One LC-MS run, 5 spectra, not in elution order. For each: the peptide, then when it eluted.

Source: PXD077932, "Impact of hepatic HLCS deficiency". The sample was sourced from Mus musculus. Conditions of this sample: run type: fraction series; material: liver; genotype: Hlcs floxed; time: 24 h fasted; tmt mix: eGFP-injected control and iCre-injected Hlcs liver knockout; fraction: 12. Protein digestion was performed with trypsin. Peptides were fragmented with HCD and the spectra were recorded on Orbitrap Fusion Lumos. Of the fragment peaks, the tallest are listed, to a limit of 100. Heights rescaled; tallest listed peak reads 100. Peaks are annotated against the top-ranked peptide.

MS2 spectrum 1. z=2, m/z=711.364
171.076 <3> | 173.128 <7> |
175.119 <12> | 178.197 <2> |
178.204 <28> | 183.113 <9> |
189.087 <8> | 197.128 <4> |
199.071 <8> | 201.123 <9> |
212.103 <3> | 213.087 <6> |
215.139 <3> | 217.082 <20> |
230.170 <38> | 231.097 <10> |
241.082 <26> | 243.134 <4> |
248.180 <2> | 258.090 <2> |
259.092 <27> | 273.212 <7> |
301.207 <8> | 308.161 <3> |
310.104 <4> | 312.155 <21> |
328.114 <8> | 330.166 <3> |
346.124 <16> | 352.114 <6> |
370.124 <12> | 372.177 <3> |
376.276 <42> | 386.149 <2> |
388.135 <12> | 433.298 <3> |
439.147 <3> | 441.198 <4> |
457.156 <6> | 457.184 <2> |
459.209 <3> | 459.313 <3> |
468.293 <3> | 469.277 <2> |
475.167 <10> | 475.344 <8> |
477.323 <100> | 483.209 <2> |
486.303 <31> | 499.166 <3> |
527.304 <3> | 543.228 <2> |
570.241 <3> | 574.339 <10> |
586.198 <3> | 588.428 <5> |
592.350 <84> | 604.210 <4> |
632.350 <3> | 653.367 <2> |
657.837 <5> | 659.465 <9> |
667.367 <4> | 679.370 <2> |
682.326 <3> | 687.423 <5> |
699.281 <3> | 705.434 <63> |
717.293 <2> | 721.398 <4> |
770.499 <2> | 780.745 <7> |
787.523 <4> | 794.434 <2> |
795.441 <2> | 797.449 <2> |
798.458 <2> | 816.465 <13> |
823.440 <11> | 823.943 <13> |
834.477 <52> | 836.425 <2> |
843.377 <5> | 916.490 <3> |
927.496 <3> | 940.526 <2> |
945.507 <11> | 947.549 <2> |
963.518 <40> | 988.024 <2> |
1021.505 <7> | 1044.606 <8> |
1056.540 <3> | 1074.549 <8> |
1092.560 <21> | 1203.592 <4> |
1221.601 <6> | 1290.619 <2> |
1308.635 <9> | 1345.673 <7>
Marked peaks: 376.276 is y1 +K(tmt) | 477.323 is y2 +T | 592.350 is y3 +D | 705.434 is y4 +L | 834.477 is y5 +E | 963.518 is y6 +E | 1092.560 is y7 +E | 1221.601 is y8 +E | 1308.635 is y9 +S | 201.123 is b2 +IS | 330.166 is b3 +E | 459.209 is b4 +E | 717.293 is b6 +EE | 459.313 is y2-H2O | 574.339 is y3-H2O | 687.423 is y4-H2O | 816.465 is y5-H2O | 945.507 is y6-H2O | 1074.549 is y7-H2O | 1203.592 is y8-H2O | 1290.619 is y9-H2O | 183.113 is b2-H2O | 312.155 is b3-H2O | 441.198 is b4-H2O | 570.241 is b5-H2O | 699.281 is b6-H2O | 173.128 is a2 | 189.087 is int. SE-CO | 199.071 is int. SE-H2O | 215.139 is int. EL-CO | 217.082 is int. SE | 231.097 is int. EE-CO | 241.082 is int. EE-H2O | 243.134 is int. EL | 259.092 is int. EE | 328.114 is int. SEE-H2O | 346.124 is int. SEE | 370.124 is int. EEE-H2O | 372.177 is int. EEL | 388.135 is int. EEE | 475.167 is int. SEEE | 230.170 is whole tag
Candidates, best first:
#1 ISEEEELDTK(tmt): very strong
tR = 37.1 min

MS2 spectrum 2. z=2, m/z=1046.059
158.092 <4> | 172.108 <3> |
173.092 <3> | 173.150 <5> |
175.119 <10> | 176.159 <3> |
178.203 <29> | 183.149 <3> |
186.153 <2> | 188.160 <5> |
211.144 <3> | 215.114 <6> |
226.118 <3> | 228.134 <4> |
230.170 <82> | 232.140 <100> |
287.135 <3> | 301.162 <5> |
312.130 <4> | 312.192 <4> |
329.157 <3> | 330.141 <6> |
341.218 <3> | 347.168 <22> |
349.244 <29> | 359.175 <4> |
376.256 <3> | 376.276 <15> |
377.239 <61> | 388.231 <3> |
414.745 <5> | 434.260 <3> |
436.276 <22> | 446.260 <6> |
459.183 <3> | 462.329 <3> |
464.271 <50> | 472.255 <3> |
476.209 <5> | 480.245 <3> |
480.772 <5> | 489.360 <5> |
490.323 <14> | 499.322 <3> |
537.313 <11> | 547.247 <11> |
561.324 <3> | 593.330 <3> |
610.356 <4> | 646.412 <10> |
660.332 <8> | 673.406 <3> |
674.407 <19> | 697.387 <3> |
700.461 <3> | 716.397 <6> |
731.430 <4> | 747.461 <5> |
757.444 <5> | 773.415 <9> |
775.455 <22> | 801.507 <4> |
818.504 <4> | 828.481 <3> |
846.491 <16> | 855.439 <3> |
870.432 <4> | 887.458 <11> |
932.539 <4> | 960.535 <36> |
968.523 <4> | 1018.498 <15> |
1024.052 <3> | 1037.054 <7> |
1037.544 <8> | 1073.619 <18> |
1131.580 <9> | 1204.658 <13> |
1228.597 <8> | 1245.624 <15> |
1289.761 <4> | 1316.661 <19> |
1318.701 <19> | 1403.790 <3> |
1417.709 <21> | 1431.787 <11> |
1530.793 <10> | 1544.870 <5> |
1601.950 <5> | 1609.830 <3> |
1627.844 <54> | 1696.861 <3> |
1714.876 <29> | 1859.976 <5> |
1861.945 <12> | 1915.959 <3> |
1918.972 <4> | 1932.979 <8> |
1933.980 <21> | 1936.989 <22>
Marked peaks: 175.119 is y1 +R | 232.140 is y2 +G | 347.168 is y3 +N(deam) | 476.209 is y4 +E | 547.247 is y5 +A | 660.332 is y6 +L | 773.415 is y7 +L | 887.458 is y8 +N | 1018.498 is y9 +M | 1131.580 is y10 +L | 1245.624 is y11 +N | 1316.661 is y12 +A | 1417.709 is y13 +T | 1530.793 is y14 +L | 1627.844 is y15 +P | 1714.876 is y16 +S | 377.239 is b1 +(tmt)-F | 464.271 is b2 +S | 561.324 is b3 +P | 674.407 is b4 +L | 775.455 is b5 +T | 846.491 is b6 +A | 960.535 is b7 +N | 1073.619 is b8 +L | 1204.658 is b9 +M | 1318.701 is b10 +N | 1431.787 is b11 +L | 1544.870 is b12 +L | 1859.976 is b15 +AEN(deam) | 158.092 is y1-NH3 | 215.114 is y2-NH3 | 329.157 is y3-H2O | 330.141 is y3-NH3 | 459.183 is y4-NH3 | 870.432 is y8-NH3 | 1228.597 is y11-NH3 | 1609.830 is y15-H2O | 1696.861 is y16-H2O | 446.260 is b2-H2O | 757.444 is b5-H2O | 828.481 is b6-H2O | 349.244 is a1 | 436.276 is a2 | 646.412 is a4 | 747.461 is a5 | 932.539 is a7 | 1403.790 is a11 | 1037.054 is parent-H2O^2 | 1037.544 is parent-NH3^2 | 173.092 is int. TA | 183.149 is int. PL-CO | 211.144 is int. PL | 228.134 is int. NL | 287.135 is int. TAN | 312.192 is int. PLT | 341.218 is int. NLL | 359.175 is int. NLM | 610.356 is int. PLTANL | 230.170 is whole tag
Candidates, best first:
#1 (tmt)-FSPLTANLMNLLAEN(deam)GR: very strong
tR = 78.9 min

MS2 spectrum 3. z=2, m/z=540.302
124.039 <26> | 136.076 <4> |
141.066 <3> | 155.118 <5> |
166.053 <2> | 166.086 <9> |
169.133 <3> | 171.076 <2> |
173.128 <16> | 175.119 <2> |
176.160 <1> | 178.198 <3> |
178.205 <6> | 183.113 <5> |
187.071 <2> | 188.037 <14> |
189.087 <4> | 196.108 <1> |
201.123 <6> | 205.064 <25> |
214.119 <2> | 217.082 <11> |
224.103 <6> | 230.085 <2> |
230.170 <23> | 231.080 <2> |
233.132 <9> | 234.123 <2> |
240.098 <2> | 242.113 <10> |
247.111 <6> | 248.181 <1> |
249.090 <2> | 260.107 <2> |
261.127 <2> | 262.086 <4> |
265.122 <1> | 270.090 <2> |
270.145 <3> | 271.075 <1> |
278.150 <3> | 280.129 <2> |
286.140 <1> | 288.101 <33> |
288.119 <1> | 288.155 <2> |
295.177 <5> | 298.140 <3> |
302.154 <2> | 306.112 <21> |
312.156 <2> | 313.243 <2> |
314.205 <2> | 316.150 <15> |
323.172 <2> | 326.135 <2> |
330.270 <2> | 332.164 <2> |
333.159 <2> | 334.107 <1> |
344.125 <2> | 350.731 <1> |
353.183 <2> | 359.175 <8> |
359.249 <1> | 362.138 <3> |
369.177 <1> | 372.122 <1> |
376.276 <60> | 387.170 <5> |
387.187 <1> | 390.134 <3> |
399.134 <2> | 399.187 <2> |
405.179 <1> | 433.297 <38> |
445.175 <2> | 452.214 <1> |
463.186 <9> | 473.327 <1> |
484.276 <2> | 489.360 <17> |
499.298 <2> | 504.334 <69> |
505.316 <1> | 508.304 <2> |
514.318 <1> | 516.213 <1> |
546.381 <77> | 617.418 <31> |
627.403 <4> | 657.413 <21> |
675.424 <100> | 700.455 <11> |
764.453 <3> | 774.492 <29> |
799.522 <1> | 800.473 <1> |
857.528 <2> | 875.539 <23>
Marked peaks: 376.276 is y1 +K(tmt) | 489.360 is y2 +L | 546.381 is y3 +G | 675.424 is y4 +E | 774.492 is y5 +V | 875.539 is y6 +T | 205.064 is b2 +GM(ox) | 306.112 is b3 +T | 405.179 is b4 +V | 359.249 is y1-NH3 | 657.413 is y4-H2O | 857.528 is y6-H2O | 141.066 is b2-CH4SO | 242.113 is b3-CH4SO | 288.101 is b3-H2O | 387.170 is b4-H2O | 516.213 is b5-H2O | 508.304 is parent-CH4SO^2 | 173.128 is int. TV-CO | 183.113 is int. TV-H2O | 187.071 is int. EG | 201.123 is int. TV | 231.080 is int. M(ox)T-H2O | 249.090 is int. M(ox)T | 286.140 is int. VEG | 387.187 is int. TVEG | 230.170 is whole tag
Candidates, best first:
#1 GM(ox)TVEGLK(tmt): very strong
tR = 32.6 min

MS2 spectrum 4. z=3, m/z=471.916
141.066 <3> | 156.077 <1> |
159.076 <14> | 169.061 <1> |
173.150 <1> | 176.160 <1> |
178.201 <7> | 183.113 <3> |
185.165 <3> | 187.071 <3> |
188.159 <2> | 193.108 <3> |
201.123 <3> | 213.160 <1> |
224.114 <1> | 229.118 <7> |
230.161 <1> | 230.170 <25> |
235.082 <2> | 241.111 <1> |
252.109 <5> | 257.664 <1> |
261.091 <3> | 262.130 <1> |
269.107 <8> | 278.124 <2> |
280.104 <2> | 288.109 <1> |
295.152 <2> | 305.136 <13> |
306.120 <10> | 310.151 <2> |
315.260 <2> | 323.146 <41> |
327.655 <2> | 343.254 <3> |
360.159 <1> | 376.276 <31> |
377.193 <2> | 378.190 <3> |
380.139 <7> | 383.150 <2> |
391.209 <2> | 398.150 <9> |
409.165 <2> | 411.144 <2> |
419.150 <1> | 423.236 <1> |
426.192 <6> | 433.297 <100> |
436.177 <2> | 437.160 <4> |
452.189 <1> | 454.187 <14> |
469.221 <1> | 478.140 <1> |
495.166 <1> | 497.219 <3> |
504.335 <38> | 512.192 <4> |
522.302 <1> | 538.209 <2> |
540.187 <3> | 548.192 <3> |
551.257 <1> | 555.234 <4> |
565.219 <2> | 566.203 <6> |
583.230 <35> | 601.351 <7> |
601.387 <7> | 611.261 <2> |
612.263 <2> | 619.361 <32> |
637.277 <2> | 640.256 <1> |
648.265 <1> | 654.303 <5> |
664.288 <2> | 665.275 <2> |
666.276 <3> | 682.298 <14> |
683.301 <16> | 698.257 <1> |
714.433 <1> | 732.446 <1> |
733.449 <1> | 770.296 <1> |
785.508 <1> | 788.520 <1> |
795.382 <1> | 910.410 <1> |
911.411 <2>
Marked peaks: 376.276 is y1 +K(tmt) | 433.297 is y2 +G | 504.335 is y3 +A | 619.361 is y4 +D | 732.446 is y5 +L | 323.146 is b3 +ANH | 454.187 is b4 +M | 583.230 is b5 +E | 682.298 is b6 +V | 795.382 is b7 +L | 910.410 is b8 +D | 601.351 is y4-H2O | 714.433 is y5-H2O | 169.061 is b2-NH3 | 305.136 is b3-H2O | 306.120 is b3-NH3 | 436.177 is b4-H2O | 437.160 is b4-NH3 | 565.219 is b5-H2O | 566.203 is b5-NH3 | 664.288 is b6-H2O | 665.275 is b6-NH3 | 295.152 is a3 | 426.192 is a4 | 555.234 is a5 | 654.303 is a6 | 159.076 is int. DA-CO | 185.165 is int. VL-CO | 187.071 is int. DA | 201.123 is int. EV-CO | 213.160 is int. VL | 224.114 is int. NH-CO | 229.118 is int. EV | 241.111 is int. HM-CO | 252.109 is int. NH | 261.091 is int. ME | 269.107 is int. HM | 360.159 is int. MEV | 380.139 is int. HME-H2O | 383.150 is int. NHM | 398.150 is int. HME | 497.219 is int. HMEV | 512.192 is int. NHME | 230.170 is whole tag
Candidates, best first:
#1 ANHMEVLDAGK(tmt): very strong
tR = 35.7 min

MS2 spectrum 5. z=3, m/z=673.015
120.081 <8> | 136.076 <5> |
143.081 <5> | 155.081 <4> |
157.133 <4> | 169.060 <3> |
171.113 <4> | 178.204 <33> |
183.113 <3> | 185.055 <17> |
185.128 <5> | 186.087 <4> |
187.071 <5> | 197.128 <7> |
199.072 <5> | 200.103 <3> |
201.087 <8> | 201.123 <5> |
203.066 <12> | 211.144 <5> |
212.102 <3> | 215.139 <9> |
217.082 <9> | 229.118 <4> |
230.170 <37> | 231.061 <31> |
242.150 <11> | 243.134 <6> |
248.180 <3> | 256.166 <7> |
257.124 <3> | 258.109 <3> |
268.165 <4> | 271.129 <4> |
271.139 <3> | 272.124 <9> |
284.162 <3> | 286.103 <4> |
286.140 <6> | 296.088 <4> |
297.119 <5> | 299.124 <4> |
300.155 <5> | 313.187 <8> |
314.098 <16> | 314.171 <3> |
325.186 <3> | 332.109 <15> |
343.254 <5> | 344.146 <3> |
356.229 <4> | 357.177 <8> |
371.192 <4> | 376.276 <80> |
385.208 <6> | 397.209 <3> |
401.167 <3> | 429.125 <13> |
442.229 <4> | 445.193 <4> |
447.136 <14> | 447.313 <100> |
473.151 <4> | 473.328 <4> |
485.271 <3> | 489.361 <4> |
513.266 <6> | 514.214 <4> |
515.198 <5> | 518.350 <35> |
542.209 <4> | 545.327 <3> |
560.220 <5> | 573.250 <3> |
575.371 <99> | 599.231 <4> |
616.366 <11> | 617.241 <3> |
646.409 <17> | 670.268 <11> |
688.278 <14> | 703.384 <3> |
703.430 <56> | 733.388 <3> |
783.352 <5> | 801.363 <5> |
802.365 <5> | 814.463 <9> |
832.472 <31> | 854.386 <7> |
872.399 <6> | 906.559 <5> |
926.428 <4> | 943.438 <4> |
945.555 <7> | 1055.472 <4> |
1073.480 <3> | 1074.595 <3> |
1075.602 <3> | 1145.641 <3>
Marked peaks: 376.276 is y1 +K(tmt) | 447.313 is y2 +A | 518.350 is y3 +A | 575.371 is y4 +G | 646.409 is y5 +A | 703.430 is y6 +G | 832.472 is y7 +E | 945.555 is y8 +I | 1074.595 is y9 +E | 1145.641 is y10 +A | 231.061 is b2 +DD | 332.109 is b3 +T | 447.136 is b4 +D | 560.220 is b5 +L | 617.241 is b6 +G | 688.278 is b7 +A | 801.363 is b8 +L | 872.399 is b9 +A | 943.438 is b10 +A | 814.463 is y7-H2O | 314.098 is b3-H2O | 429.125 is b4-H2O | 542.209 is b5-H2O | 599.231 is b6-H2O | 670.268 is b7-H2O | 783.352 is b8-H2O | 854.386 is b9-H2O | 203.066 is a2 | 143.081 is int. AA | 157.133 is int. AL-CO | 169.060 is int. EG-H2O | 171.113 is int. LG | 185.128 is int. AL | 186.087 is int. GAG | 187.071 is int. EG | 199.072 is int. DT-H2O | 200.103 is int. AGA | 201.087 is int. AE | 201.123 is int. DL-CO | 215.139 is int. EI-CO | 217.082 is int. DT | 229.118 is int. DL | 242.150 is int. LGA | 243.134 is int. EI | 256.166 is int. ALA | 257.124 is int. GAGA | 258.109 is int. EGA | 271.139 is int. AGAA | 272.124 is int. AAE | 286.140 is int. DLG | 300.155 is int. IEG | 313.187 is int. GALA | 314.171 is int. AEI | 357.177 is int. DLGA | 371.192 is int. IEGA | 385.208 is int. LAAE | 445.193 is int. DTDL | 230.170 is whole tag | 1075.602 is y9 isotope
Candidates, best first:
#1 DDTDLGALAAEIEGAGAAK(tmt): very strong
tR = 71.4 min